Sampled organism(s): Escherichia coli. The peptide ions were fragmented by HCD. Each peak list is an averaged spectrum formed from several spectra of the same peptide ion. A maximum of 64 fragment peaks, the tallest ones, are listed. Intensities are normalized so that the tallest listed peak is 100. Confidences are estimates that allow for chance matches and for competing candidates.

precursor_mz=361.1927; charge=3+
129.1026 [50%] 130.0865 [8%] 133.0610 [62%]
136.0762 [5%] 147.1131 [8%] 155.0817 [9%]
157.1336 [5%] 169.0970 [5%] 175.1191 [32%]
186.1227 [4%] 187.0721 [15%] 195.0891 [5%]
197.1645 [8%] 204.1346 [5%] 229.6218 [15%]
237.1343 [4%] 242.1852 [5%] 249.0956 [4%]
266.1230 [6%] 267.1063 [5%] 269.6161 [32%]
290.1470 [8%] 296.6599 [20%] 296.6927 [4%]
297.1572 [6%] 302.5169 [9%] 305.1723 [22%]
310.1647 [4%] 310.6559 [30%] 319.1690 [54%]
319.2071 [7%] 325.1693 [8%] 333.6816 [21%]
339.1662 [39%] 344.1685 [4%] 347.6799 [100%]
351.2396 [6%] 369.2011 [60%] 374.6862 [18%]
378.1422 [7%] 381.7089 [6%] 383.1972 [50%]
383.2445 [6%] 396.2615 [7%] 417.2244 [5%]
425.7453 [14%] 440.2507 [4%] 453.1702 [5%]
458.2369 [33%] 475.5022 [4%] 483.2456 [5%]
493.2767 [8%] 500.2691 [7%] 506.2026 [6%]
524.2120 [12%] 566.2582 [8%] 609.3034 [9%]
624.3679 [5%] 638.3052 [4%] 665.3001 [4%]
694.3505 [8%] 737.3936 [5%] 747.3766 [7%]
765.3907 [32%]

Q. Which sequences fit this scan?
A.
1. KLEEHGALAN (confidence 99%)

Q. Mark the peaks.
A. y(1) = 133.0610; b(2) = 242.1852; b(4) = 500.2691; b(5)++ = 319.1690; b(6) = 694.3505; b(6)++ = 347.6799; b(7) = 765.3907; b(7)++ = 383.1972; y(2)-NH3 = 187.0721; b(4)-NH3 = 483.2456; b(5)-H2O++ = 310.1647; b(5)-NH3++ = 310.6559; b(6)-NH3++ = 339.1662; b(7)-H2O = 747.3766; b(7)-NH3++ = 374.6862; a(7) = 737.3936; int HG = 195.0891; int EH-H2O = 249.0956; int HGA = 266.1230; int EH = 267.1063; int EEHG = 453.1702